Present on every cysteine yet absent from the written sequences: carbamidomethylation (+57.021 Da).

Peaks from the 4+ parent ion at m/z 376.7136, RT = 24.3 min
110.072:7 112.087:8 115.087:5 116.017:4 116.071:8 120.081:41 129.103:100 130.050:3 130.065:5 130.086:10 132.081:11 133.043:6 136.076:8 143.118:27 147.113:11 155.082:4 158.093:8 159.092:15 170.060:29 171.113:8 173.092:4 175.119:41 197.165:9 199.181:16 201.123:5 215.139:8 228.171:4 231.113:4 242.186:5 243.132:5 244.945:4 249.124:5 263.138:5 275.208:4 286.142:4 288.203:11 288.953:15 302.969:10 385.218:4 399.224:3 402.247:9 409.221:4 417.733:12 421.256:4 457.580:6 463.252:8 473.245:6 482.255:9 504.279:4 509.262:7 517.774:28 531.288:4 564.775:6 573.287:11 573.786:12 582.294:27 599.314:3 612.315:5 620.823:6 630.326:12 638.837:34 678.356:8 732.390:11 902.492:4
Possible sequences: {"VKLEAERFENLR": "99%"}
Modified residues: none
Calculated mass: 1502.8205 Da
Precursor error: +3.2 ppm
Explained intensity: 44%
Precursor neutral mass: 1502.825 Da
Order taken from the database: V1-K2
Assignments:
110.072 7 none
112.087 8 R-NH3 immonium
115.087 5 none
116.017 4 none
116.071 8 none
120.081 41 F immonium
129.103 100 none
130.050 3 none
130.065 5 none
130.086 10 none
132.081 11 none
133.043 6 none
136.076 8 none
143.118 27 none
147.113 11 none
155.082 4 none
158.093 8 y1-NH3
159.092 15 none
170.060 29 none
171.113 8 none
173.092 4 none
175.119 41 y1
197.165 9 none
199.181 16 none
201.123 5 none
215.139 8 int LE-CO
228.171 4 b2
231.113 4 none
242.186 5 int KL
243.132 5 int LE
244.945 4 none
249.124 5 none
263.138 5 none
275.208 4 none
286.142 4 none
288.203 11 y2
288.953 15 none
302.969 10 none
385.218 4 y3-NH3
399.224 3 none
402.247 9 y3
409.221 4 y6-NH3++
417.733 12 y6++
421.256 4 none
457.580 6 none
463.252 8 none
473.245 6 y7-H2O++
482.255 9 y7++
504.279 4 none
509.262 7 y8-NH3++
517.774 28 y8++
531.288 4 y4
564.775 6 none
573.287 11 y9-H2O++
573.786 12 y9-NH3++
582.294 27 y9++
599.314 3 none
612.315 5 none
620.823 6 none
630.326 12 y10-NH3++
638.837 34 y10++
678.356 8 y5
732.390 11 none
902.492 4 none

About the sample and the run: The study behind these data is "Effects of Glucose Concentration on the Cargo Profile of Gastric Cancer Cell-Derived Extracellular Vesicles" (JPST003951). Species: Mus musculus. Conditions of this sample: strain: GAN-KP gastric cancer cells; material: extracellular vesicles from conditioned medium. Protein cleavage by trypsin. The mass spectrometer used for acquisition was Q Exactive.